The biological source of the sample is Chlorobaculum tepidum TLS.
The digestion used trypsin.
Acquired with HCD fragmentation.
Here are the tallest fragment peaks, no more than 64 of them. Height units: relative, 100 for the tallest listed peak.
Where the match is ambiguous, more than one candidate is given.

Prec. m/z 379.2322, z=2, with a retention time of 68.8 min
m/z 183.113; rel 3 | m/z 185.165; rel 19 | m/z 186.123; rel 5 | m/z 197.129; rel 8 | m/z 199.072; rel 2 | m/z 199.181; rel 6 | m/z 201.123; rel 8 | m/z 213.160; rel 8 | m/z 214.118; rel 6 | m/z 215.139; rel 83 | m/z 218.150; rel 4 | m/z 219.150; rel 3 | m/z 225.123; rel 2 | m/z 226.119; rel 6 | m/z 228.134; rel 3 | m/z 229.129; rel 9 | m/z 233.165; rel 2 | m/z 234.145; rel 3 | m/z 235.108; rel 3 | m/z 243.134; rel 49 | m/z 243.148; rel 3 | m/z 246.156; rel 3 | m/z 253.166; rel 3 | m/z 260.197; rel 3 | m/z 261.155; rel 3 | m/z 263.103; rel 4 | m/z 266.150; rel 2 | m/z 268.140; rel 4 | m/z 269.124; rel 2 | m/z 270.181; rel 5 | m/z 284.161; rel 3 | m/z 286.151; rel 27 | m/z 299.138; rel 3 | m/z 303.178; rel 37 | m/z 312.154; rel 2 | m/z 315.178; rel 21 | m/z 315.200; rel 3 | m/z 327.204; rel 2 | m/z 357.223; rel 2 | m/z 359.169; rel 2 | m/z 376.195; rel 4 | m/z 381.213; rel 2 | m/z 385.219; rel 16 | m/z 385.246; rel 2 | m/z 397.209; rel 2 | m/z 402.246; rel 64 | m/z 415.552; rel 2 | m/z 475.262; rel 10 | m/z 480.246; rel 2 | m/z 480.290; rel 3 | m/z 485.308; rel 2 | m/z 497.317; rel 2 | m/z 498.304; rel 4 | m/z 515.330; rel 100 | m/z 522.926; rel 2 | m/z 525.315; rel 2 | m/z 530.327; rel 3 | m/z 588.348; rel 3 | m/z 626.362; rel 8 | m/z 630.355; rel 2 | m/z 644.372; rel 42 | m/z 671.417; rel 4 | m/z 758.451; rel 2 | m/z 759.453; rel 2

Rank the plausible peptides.
LEIVGAR
Assignment confidence: 0.99

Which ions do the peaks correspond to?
{"y2": 246.156, "y3": 303.178, "y4": 402.246, "y5": 515.330, "y6": 644.372, "b2": 243.134, "y2-NH3": 229.129, "y3-NH3": 286.151, "y4-NH3": 385.219, "y5-NH3": 498.304, "y6-H2O": 626.362, "b2-H2O": 225.123, "a2": 215.139, "internal-IV-CO": 185.165, "internal-IV": 213.160, "internal-VGA": 228.134, "internal-IVG": 270.181}

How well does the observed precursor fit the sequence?
The calculated value is m/z 379.2320, and the resulting error is +0.6 ppm.

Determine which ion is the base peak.
The m/z 515.330 peak is y5, meaning the last 5 residues (IVGAR), charge 1+.

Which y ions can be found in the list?
y2, y3, y4, y5 and y6.

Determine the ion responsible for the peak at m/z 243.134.
m/z 243.134 is due to b2, that is, the first 2 residues (LE), charge 1+.